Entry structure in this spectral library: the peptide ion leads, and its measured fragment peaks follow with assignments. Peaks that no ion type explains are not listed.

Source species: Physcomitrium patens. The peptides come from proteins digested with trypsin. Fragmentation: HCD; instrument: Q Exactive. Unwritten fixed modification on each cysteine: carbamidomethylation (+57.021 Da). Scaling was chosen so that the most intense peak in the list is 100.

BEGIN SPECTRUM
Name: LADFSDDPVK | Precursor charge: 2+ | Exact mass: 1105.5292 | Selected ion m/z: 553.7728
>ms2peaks
• 120.081 — 28 (immonium F);
• 129.102 — 11 (y1-18);
• 130.087 — 11 (y1-17);
• 147.113 — 18 (y1);
• 157.133 — 100 (a2);
• 185.128 — 61 (b2);
• 197.128 — 12 (internal PV);
• 235.107 — 19 (internal FS);
• 300.154 — 27 (b3);
• 343.234 — 72 (y3);
• 458.261 — 9 (y4);
• 660.321 — 48 (y6);
• 807.393 — 40 (y7);
• 922.413 — 83 (y8);
• 993.454 — 48 (y9)
END SPECTRUM
Confidence in the match: 99%

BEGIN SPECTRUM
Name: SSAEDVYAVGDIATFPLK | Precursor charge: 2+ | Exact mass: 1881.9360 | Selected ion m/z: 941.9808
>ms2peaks
• 136.076 — 15 (immonium Y);
• 147.113 — 19 (y1);
• 157.061 — 13 (b2-18);
• 159.077 — 14 (internal SA);
• 201.087 — 11 (internal AE);
• 211.144 — 10 (internal PL);
• 228.098 — 26 (b3-18);
• 246.108 — 18 (b3);
• 316.113 — 24 (internal AED);
• 357.140 — 11 (b4-18);
• 357.249 — 100 (y3);
• 375.148 — 21 (b4);
• 403.142 — 14 (internal SAED);
• 472.168 — 26 (b5-18);
• 490.176 — 33 (b5);
• 504.319 — 27 (y4);
• 571.227 — 14 (b6-18);
• 589.249 — 27 (b6);
• 605.362 — 11 (y5);
• 676.405 — 17 (y6);
• 734.294 — 18 (b7-18);
• 752.304 — 14 (b7);
• 789.487 — 17 (y7);
• 961.537 — 81 (y9);
• 1060.599 — 34 (y10);
• 1131.639 — 71 (y11);
• 1294.703 — 67 (y12)
END SPECTRUM
Confidence in the match: 99%

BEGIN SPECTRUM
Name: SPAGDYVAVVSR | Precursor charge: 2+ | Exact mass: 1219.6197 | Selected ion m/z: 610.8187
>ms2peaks
• 136.076 — 44 (immonium Y);
• 157.097 — 52 (a2);
• 175.119 — 25 (y1);
• 185.092 — 100 (b2);
• 238.117 — 15 (b3-18);
• 256.129 — 36 (b3);
• 531.324 — 47 (y5);
• 567.300 — 48 (y11^2);
• 630.391 — 46 (y6);
• 793.453 — 46 (y7);
• 1036.543 — 66 (y10)
END SPECTRUM
Confidence in the match: 99%

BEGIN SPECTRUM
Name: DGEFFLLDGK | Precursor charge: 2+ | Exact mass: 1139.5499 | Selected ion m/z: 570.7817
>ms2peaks
• 102.056 — 79 (immonium E);
• 120.081 — 100 (immonium F);
• 145.060 — 26 (a2);
• 173.056 — 70 (b2);
• 204.134 — 62 (y2);
• 274.104 — 23 (a3);
• 302.098 — 41 (b3);
• 319.160 — 52 (y3);
• 432.244 — 38 (y4);
• 545.326 — 46 (y5);
• 692.398 — 60 (y6);
• 839.463 — 43 (y7)
END SPECTRUM
Confidence in the match: 99%

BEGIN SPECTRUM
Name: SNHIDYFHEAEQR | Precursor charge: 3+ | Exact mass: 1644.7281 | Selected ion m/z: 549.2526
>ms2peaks
• 110.071 — 100 (immonium H);
• 120.081 — 43 (immonium F);
• 303.176 — 27 (y2);
• 339.143 — 20 (b3);
• 385.181 — 45 (y6^2);
• 458.718 — 19 (y7^2);
• 482.225 — 30 (y11^3);
• 503.256 — 24 (y4);
• 632.298 — 50 (y5);
• 769.352 — 21 (y6)
END SPECTRUM
Confidence in the match: 99%